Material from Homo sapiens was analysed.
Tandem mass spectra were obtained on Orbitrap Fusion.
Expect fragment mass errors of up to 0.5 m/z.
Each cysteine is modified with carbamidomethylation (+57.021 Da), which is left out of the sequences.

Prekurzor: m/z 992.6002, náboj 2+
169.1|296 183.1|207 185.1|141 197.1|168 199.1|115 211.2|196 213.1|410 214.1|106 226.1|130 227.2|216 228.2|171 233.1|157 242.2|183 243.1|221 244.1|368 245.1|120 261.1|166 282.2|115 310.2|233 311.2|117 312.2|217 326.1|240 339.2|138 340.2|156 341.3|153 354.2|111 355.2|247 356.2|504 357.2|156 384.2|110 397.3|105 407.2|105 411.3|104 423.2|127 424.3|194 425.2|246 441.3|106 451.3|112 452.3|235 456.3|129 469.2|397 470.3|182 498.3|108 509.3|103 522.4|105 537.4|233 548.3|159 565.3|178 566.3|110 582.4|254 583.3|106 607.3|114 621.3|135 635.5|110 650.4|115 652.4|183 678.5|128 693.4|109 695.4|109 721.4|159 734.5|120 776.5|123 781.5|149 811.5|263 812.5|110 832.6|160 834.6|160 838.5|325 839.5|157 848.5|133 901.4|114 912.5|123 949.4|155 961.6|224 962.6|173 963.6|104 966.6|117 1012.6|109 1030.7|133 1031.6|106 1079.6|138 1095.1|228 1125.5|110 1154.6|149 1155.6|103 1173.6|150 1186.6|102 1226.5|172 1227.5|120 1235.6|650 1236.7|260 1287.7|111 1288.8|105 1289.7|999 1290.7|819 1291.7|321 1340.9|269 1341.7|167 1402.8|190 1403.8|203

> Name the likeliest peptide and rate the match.
LNQLLLPLLQGPDITLSK(+8.01) (99%)

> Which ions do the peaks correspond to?
211.2 [b(2)-NH3]; 242.2 [y(2)]; 339.2 [b(3)-NH3]; 355.2 [y(3)]; 356.2 [b(3)]; 357.2 [b(3) 13C]; 441.3 [a(4)]; 451.3 [b(4)-H2O]; 452.3 [b(4)-NH3]; 456.3 [y(4)]; 469.2 [b(4)]; 565.3 [b(5)-NH3]; 582.4 [b(5)]; 583.3 [b(5) 13C]; 695.4 [b(6)]; 781.5 [y(7)]; 838.5 [y(8)]; 839.5 [y(8) 13C]; 949.4 [y(9)-NH3]; 966.6 [y(9)]; 1079.6 [y(10)]; 1289.7 [y(12)]; 1290.7 [y(12) 13C]; 1402.8 [y(13)]; 1403.8 [y(13) 13C]

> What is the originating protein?
Anaphase-promoting complex subunit 5 (ANAPC5, Q9UJX4), residues 60 to 77.